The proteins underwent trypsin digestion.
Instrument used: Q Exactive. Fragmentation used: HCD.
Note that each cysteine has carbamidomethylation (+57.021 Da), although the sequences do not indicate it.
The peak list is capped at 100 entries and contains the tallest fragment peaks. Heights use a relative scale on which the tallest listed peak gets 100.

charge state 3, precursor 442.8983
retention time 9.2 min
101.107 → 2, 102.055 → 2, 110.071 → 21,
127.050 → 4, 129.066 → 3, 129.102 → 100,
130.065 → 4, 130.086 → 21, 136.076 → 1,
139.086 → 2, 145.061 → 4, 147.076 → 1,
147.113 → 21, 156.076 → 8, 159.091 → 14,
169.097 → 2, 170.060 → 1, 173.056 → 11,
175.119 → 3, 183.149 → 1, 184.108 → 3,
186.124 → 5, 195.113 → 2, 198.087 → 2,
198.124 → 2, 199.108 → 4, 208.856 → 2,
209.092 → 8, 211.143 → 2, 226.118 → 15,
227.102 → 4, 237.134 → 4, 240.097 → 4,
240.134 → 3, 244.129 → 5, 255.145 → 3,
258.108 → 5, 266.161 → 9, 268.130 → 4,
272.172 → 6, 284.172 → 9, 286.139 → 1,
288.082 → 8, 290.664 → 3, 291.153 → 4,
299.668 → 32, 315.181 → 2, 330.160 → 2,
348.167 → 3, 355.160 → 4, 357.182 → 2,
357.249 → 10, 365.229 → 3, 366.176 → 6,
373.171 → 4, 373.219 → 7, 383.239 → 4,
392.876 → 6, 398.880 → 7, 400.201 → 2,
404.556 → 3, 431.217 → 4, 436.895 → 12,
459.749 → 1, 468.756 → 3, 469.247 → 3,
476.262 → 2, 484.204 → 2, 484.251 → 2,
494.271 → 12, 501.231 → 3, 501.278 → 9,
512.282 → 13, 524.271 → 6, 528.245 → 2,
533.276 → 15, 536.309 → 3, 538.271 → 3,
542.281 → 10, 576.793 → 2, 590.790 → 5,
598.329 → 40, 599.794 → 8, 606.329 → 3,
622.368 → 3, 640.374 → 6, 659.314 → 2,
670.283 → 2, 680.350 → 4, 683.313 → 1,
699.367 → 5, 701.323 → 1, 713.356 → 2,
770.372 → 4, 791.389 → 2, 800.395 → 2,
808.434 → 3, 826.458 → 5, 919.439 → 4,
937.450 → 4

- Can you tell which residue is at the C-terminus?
  K, lysine.

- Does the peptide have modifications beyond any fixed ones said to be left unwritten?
  None to report.

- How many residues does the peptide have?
  A total of 10 residues.

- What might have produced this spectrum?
  DKEQWKEVHK (confidence 0.99)

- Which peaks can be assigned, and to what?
  129.102 y(1)-18
110.071 immonium H
147.113 y(1)
130.086 y(1)-17
226.118 b(2)-18
533.276 y(8)-18^2
159.091 immonium W
512.282 y(4)
436.895 p-18^3
494.271 y(4)-18
542.281 y(8)^2
266.161 y(2)-18
284.172 y(2)
366.176 int EVH
640.374 y(5)
590.790 b(9)^2
826.458 y(6)
244.129 b(2)
355.160 b(3)-18
227.102 b(2)-17
373.171 b(3)
383.239 y(3)
622.368 y(5)-18
606.329 y(9)^2
468.756 y(7)-18^2
348.167 int EVH-18
365.229 y(3)-18
501.231 b(4)
404.556 y(9)^3
469.247 y(7)-17^2
102.055 immonium E
101.107 immonium K
670.283 b(5)-17
484.204 b(4)-17